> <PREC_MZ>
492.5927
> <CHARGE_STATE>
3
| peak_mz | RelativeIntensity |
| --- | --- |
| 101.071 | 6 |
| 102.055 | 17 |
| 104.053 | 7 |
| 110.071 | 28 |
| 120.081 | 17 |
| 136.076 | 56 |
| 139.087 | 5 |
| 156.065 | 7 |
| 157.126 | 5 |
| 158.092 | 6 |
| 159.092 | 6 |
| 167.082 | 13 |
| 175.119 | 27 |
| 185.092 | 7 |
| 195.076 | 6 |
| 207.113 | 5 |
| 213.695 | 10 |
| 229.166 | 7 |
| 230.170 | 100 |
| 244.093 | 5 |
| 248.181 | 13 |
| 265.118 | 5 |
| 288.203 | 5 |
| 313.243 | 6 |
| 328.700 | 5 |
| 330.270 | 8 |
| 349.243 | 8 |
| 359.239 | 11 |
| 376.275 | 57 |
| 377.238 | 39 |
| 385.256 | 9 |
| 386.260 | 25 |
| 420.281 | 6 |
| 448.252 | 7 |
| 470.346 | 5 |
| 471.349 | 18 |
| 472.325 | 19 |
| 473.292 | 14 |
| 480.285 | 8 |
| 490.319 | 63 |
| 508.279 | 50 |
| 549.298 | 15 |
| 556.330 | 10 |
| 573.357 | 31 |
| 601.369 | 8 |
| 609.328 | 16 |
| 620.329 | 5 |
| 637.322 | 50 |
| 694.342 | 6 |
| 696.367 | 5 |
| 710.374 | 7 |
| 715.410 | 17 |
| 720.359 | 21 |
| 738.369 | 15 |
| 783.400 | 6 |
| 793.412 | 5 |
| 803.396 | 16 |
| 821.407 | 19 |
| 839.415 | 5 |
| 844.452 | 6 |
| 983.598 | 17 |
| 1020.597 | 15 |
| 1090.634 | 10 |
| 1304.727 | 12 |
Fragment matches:
376.275 y1
490.319 y2
377.238 b1
508.279 b2
637.322 b3
738.369 b4
839.415 b5
473.292 y2-NH3
573.357 y3-CH4SO
620.329 y3-NH3
720.359 b4-H2O
821.407 b5-H2O
349.243 a1
480.285 a2
609.328 a3
710.374 a4
102.055 immonium E
104.053 immonium M
120.081 immonium F
230.170 tag ion
Peptide call: [TMT6plex]-FMETTM[Oxidation]NK[TMT6plex]
P(correct): 99%
Calculated monoisotopic mass: 1474.7566 Da | Precursor error: -0.2 ppm | Share of listed intensity explained: 53% | Cleavages seen: 7 of 7 | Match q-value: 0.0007 | Protein: Guanylate-binding protein 6 (GBP6, Q6ZN66) | Protein positions: 383-390 | Species: Homo sapiens | Precursor neutral mass: 1474.756 Da

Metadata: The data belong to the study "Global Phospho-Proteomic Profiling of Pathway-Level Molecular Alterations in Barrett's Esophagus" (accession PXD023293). The biological source of the sample is Homo sapiens. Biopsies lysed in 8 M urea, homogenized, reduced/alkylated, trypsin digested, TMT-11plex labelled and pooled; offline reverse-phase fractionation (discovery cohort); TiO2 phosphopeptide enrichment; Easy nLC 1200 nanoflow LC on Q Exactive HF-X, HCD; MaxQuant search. Proteolytic enzyme: trypsin. MS/MS acquired on Q Exactive HF-X. Multiply charged fragments may be listed at their singly charged m/z, since the data were charge-deconvoluted.